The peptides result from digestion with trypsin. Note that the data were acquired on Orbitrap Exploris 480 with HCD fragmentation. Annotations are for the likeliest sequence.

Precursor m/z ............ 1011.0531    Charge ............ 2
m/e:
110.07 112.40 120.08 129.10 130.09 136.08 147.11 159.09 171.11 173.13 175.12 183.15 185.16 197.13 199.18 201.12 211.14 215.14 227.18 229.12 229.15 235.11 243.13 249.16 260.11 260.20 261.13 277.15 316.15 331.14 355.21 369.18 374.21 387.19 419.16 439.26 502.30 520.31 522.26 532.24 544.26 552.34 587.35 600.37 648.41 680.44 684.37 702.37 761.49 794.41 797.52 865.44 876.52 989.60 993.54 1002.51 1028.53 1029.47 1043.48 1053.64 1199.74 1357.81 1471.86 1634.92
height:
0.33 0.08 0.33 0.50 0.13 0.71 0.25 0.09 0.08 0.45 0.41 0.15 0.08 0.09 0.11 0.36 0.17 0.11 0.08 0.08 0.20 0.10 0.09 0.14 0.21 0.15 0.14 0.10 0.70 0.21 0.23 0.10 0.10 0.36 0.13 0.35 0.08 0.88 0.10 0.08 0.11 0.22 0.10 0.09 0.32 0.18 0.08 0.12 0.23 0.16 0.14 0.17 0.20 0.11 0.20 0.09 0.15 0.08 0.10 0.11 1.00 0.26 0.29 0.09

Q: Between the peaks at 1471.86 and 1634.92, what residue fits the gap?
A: The difference is 163.06, which corresponds to tyrosine (Y), residue mass 163.06.

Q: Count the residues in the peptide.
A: It has 18 residues.

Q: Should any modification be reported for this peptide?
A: No modification to report.

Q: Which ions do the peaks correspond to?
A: [(147.11, "y1 +K"), (260.20, "y2 +I"), (520.31, "y4 +PY"), (648.41, "y5 +K"), (761.49, "y6 +I"), (876.52, "y7 +D"), (989.60, "y8 +L"), (1199.74, "y10 +PL"), (600.37, "y10++"), (1357.81, "y12 +GT"), (1471.86, "y13 +N"), (1634.92, "y14 +Y"), (201.12, "b2 +SI"), (316.15, "b3 +D"), (387.19, "b4 +A"), (129.10, "y1-H2O"), (130.09, "y1-NH3"), (502.30, "y4-H2O"), (369.18, "b4-H2O"), (532.24, "b5-H2O"), (173.13, "a2"), (183.15, "internal-PL-CO"), (199.18, "internal-LL-CO"), (211.14, "internal-PL"), (227.18, "internal-LL"), (229.12, "internal-ID"), (235.11, "internal-AY"), (249.16, "internal-YI-CO"), (261.13, "internal-PY"), (277.15, "internal-YI"), (374.21, "internal-PYI"), (439.26, "internal-PLLD"), (552.34, "internal-PLLDI"), (680.44, "internal-PLLDIK"), (136.08, "immonium Y")]

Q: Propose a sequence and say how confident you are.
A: SIDAYNGTPLLDIKPYIK [0.99]